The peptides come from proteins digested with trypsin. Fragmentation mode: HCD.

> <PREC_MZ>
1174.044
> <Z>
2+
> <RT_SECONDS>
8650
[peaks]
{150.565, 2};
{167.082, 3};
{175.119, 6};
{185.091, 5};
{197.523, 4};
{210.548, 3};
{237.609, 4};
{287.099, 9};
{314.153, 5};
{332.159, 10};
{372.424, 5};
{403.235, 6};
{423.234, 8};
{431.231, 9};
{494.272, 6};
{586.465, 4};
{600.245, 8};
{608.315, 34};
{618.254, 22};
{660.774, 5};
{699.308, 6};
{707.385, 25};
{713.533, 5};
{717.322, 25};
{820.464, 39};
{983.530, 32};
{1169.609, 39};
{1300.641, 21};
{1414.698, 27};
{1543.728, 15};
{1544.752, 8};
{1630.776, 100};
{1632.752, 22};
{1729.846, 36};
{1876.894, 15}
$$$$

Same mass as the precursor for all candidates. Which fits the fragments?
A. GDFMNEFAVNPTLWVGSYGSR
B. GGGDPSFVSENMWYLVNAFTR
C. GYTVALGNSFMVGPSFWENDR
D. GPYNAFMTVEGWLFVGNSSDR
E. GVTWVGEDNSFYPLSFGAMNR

Answer: B (GGGDPSFVSENMWYLVNAFTR). Tally of matched b and y ions: 1 for A, 17 for B, 1 for C, 1 for D and 1 for E.

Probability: 0.99
Explained peaks:
  175.119 y1
  423.234 y3
  494.272 y4
  608.315 y5
  707.385 y6
  820.464 y7
  983.530 y8
  1169.609 y9
  1300.641 y10
  1414.698 y11
  1543.728 y12
  1630.776 y13
  1729.846 y14
  1876.894 y15
  287.099 b4
  618.254 b7
  717.322 b8
  600.245 b7-H2O
  699.308 b8-H2O
  167.082 PS-H2O internal
  185.091 PS internal
  314.153 PSF-H2O internal
  332.159 PSF internal
  431.231 PSFV internal